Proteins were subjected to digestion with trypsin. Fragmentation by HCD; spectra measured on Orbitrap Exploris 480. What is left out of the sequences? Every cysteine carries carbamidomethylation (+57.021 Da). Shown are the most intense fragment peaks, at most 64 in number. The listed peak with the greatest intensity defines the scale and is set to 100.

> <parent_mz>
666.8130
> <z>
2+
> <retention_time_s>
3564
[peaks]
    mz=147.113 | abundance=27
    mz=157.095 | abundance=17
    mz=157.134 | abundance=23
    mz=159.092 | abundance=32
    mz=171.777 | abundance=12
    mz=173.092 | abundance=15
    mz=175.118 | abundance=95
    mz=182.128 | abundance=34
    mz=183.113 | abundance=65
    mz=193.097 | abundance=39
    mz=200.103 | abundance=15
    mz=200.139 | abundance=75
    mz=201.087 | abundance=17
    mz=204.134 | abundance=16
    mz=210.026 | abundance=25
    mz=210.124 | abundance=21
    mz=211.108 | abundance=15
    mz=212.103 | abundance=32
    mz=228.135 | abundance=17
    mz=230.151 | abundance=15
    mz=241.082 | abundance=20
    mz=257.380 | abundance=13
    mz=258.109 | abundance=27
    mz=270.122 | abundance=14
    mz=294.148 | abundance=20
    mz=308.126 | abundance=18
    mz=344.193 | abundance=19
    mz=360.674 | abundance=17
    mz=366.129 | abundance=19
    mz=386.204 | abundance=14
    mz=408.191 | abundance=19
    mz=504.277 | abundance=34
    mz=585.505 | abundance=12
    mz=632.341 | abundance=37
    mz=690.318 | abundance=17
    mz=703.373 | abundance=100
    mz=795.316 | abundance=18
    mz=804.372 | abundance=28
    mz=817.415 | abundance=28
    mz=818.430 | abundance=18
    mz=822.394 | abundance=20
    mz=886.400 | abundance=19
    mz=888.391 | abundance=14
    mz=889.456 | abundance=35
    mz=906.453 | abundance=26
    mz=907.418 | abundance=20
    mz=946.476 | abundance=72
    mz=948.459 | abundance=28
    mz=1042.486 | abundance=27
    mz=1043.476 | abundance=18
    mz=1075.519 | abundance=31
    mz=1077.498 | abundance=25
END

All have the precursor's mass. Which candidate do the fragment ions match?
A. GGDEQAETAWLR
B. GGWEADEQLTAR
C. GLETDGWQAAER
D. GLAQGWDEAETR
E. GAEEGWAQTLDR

E, namely GAEEGWAQTLDR.

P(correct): 99%
Ions assigned: {"y1": 175.118, "y4": 504.277, "y5": 632.341, "y6": 703.373, "y7": 889.456, "y8": 946.476, "y9": 1075.519, "b3": 258.109, "b10": 1043.476, "y3-NH3": 386.204, "imm. W": 159.092}